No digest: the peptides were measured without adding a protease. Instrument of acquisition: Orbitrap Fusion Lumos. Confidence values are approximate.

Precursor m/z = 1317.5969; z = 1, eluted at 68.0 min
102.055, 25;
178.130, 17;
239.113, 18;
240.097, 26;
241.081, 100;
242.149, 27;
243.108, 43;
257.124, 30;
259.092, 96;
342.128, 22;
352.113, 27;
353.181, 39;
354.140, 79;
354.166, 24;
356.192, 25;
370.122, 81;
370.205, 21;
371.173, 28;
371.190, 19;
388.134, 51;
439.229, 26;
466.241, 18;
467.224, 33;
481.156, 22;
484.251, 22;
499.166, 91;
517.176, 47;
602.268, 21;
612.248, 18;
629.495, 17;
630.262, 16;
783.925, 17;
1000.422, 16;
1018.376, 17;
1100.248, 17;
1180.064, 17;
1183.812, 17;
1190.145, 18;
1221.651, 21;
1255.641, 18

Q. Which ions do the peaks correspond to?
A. {"b2+": 259.092, "b3+": 388.134, "b4+": 517.176, "b5+": 630.262, "b8+": 1000.422, "b5-H2O+": 612.248, "a1+": 102.055, "a5+": 602.268, "int. ELQ-H2O": 353.181, "int. QNL": 356.192, "int. LQQ": 370.205, "int. ELQ": 371.190, "int. LQQN": 484.251}

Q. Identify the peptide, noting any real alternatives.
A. EEEELQQNLW
Confidence: 98%

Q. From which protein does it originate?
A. Translation initiation factor eIF2B subunit epsilon (EIF2B5, Q13144), residues 506 to 515.

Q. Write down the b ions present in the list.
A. b2, b3, b4, b5 and b8.